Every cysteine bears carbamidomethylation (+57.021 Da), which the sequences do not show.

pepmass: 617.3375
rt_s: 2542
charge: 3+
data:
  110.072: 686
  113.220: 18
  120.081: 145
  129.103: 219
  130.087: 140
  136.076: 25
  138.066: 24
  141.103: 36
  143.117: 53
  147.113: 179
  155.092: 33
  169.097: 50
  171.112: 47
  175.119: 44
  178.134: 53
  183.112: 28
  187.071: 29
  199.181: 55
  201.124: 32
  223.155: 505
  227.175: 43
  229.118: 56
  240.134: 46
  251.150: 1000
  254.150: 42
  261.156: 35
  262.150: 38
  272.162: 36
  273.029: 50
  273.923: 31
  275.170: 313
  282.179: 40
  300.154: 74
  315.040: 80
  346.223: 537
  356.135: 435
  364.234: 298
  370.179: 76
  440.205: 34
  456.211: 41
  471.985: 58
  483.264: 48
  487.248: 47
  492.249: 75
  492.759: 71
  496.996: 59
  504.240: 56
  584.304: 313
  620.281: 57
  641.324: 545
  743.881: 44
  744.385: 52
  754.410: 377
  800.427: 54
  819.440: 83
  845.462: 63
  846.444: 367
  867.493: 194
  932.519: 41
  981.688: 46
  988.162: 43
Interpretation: HLLPAAGGQ[+0.9840]HLLGPPDGAK - near certain, 99%
Formula: C83H132N24O24; Residues the ladder does not order: H1-L2, P4-Q9, P15-D16, G17-A18
Matched peaks: y(1) = 147.113, y(3) = 275.170, y(5) = 487.248, y(6) = 584.304, y(7) = 641.324, y(8) = 754.410, y(9) = 867.493, y(16)(2+) = 743.881, y(17)(2+) = 800.427, b(2) = 251.150, b(3) = 364.234, b(9) = 846.444, y(1)-H2O = 129.103, y(1)-NH3 = 130.087, y(2)-NH3 = 201.124, b(3)-H2O = 346.223, a(2) = 223.155, int PA-CO = 141.103, int LG-CO = 143.117, int PA = 169.097, int LG = 171.112, int GQ[+0.9840] = 187.071, int LL-CO = 199.181, int LL = 227.175, int PAA = 240.134, int LPA = 282.179, imm. H = 110.072, y(16)(2+) isotope = 744.385

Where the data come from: The sample under study is from Homo sapiens. Fragmentation technique: HCD.